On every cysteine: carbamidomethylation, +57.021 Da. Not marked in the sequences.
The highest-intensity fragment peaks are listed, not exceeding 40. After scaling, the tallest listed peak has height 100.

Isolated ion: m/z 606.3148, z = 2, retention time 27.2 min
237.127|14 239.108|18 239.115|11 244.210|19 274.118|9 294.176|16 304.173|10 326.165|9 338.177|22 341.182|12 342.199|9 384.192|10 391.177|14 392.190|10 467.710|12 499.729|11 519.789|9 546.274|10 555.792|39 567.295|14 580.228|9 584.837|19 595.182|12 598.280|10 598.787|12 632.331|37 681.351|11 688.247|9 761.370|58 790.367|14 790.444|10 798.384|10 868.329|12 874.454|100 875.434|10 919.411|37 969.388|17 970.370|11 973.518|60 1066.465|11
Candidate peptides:
1. THVLETVEQR, high
Modified residues: none; Theoretical neutral mass: 1210.6306 Da; Error: -12.8 ppm; Matched intensity: 48%; Bond coverage: 6 of 9; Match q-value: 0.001; Precursor neutral mass: 1210.615 Da; Termini: one end was not made by the enzyme
What each peak is:
874.454 y7
973.518 y8
761.370 y6
555.792 y9(2+)
632.331 y5
338.177 b3
341.182 b6(2+)
681.351 b6
239.115 b2
342.199 VLE internal

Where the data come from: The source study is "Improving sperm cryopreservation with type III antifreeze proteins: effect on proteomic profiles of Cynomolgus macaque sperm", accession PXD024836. Peptides were produced with trypsin as the protease. MS/MS acquired on timsTOF Pro.